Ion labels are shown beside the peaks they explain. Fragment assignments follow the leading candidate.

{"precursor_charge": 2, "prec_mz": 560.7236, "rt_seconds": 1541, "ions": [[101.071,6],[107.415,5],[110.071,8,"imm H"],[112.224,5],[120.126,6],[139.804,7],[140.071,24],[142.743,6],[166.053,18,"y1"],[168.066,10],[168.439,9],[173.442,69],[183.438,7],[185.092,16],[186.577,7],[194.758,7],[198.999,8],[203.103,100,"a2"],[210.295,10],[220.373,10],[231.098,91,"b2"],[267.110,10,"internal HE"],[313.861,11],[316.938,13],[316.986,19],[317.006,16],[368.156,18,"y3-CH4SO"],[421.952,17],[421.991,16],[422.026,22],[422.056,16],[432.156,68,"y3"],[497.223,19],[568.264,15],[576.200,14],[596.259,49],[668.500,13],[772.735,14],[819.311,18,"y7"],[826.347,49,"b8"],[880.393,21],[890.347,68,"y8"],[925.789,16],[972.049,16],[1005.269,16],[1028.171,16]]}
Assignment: TEAGSGWHEM[+15.9949]
Est. probability: 99%
Modifications: oxidation on M10; Mass error: +3.1 ppm; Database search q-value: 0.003; Organism: Homo sapiens

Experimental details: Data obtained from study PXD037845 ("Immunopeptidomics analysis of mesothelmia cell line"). The sample was obtained from Homo sapiens. The samples were not digested with a protease. The mass spectrometer was Orbitrap Fusion.